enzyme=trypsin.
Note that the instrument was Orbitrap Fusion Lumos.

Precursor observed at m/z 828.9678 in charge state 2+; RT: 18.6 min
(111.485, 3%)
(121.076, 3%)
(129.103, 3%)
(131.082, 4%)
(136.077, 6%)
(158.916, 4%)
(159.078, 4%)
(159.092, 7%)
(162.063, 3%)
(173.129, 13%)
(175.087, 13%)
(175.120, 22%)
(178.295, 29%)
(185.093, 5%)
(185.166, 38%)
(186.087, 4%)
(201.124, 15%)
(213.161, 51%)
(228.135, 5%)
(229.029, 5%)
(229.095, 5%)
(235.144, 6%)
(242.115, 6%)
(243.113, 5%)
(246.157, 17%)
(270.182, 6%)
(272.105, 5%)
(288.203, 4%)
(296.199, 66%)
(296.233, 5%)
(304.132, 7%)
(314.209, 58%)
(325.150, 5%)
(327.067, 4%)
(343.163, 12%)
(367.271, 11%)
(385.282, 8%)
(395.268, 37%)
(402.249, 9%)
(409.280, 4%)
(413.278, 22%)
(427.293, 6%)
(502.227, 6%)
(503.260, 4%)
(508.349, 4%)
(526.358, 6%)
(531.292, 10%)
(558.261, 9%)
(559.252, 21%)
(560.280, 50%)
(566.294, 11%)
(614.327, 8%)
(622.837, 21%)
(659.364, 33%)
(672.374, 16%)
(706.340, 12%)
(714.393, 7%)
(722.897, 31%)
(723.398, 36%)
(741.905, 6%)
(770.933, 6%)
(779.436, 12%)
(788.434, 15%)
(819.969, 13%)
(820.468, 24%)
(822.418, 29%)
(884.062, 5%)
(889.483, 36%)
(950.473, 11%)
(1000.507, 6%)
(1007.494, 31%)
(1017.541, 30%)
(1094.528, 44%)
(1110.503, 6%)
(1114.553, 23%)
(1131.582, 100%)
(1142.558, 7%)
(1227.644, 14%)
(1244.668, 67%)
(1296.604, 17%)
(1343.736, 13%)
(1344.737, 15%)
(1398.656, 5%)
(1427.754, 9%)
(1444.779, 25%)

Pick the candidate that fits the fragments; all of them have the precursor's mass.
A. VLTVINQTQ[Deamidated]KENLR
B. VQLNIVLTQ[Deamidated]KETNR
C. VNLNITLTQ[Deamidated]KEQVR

VLTVINQTQ[Deamidated]KENLR, option A.

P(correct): 99%
Fragment ions:
175.120	y1
288.203	y2
402.249	y3
531.292	y4
788.434	y6
889.483	y7
1017.541	y8
1131.582	y9
566.294	y9++
1244.668	y10
622.837	y10++
1343.736	y11
672.374	y11++
1444.779	y12
722.897	y12++
779.436	y13++
213.161	b2
314.209	b3
413.278	b4
526.358	b5
1000.507	y8-NH3
1114.553	y9-NH3
1227.644	y10-NH3
614.327	y10-NH3++
1427.754	y12-NH3
770.933	y13-NH3++
296.199	b3-H2O
395.268	b4-H2O
508.349	b5-H2O
185.166	a2
385.282	a4
819.969	prec-H2O++
820.468	prec-NH3++
173.129	int. TV-CO
201.124	int. TV
228.135	int. IN
243.113	int. NQ
427.293	int. LTVI
723.398	y12++ iso1
1344.737	y11 iso1